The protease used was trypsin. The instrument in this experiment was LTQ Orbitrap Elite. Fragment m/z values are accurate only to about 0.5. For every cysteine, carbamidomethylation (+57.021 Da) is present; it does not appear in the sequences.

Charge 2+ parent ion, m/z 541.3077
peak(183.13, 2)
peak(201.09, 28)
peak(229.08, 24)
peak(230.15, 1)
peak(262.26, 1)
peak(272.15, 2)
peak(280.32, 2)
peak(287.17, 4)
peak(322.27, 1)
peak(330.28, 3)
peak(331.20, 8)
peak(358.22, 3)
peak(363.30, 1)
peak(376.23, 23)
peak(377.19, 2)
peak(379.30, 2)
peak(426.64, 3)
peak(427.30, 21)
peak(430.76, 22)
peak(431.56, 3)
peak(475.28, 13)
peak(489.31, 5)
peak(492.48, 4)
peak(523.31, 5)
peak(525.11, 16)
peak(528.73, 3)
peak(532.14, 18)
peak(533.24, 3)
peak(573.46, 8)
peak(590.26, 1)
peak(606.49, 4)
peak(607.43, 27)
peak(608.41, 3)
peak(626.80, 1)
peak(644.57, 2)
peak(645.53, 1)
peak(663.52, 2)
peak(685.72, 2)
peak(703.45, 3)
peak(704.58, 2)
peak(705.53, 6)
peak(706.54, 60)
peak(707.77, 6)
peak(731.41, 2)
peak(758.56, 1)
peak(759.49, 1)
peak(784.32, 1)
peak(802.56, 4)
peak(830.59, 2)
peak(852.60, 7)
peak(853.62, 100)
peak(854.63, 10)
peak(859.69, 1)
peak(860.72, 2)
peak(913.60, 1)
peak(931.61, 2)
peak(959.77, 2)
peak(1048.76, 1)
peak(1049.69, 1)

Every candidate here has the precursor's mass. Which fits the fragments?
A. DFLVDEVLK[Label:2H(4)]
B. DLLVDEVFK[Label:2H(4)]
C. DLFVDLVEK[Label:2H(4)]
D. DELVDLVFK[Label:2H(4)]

(C)

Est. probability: 99%
Explained peaks: {"280.32": "y2", "379.30": "y3", "492.48": "y4", "607.43": "y5", "706.54": "y6", "853.62": "y7", "427.30": "y7++", "229.08": "b2", "376.23": "b3", "475.28": "b4", "703.45": "b6", "802.56": "b7", "931.61": "b8", "358.22": "b3-H2O", "201.09": "a2", "532.14": "precursor-H2O++", "377.19": "b3 iso1", "608.41": "y5 iso1", "854.63": "y7 iso1"}